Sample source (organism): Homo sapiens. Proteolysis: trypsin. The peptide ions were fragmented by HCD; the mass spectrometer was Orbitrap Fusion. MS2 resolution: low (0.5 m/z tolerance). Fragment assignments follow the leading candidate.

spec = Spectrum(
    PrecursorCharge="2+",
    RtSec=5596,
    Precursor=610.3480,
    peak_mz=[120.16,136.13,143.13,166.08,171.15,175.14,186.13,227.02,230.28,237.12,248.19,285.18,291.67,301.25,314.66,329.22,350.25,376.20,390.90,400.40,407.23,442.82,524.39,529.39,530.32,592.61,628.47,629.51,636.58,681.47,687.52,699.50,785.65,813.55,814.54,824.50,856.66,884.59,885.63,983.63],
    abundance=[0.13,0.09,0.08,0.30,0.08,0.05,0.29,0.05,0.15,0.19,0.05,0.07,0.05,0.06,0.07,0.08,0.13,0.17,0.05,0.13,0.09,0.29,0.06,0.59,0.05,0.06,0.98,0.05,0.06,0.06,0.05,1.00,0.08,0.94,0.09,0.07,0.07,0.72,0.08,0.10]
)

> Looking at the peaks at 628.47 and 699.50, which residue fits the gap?
Taking the difference yields 71.03, in agreement with alanine (A), residue mass 71.04.

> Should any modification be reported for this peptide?
Yes. Modification list: a TMT 6/10/11-plex tag on the N-terminus.

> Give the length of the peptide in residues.
10 residues in total.

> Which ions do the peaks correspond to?
166.08: y1 +F, 237.12: y2 +A, 407.23: y4 +AV, 329.22: b1 +(+229.16)-V, 400.40: b2 +A, 529.39: b3 +E, 628.47: b4 +V, 699.50: b5 +A, 813.55: b6 +N, 884.59: b7 +A, 983.63: b8 +V, 681.47: b5-18, 301.25: a1, 856.66: a7, 120.16: immonium F, 530.32: b3 M+1, 629.51: b4 M+1, 814.54: b6 M+1, 885.63: b7 M+1

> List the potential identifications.
- (+229.16)-VAEVANAVAF: 0.99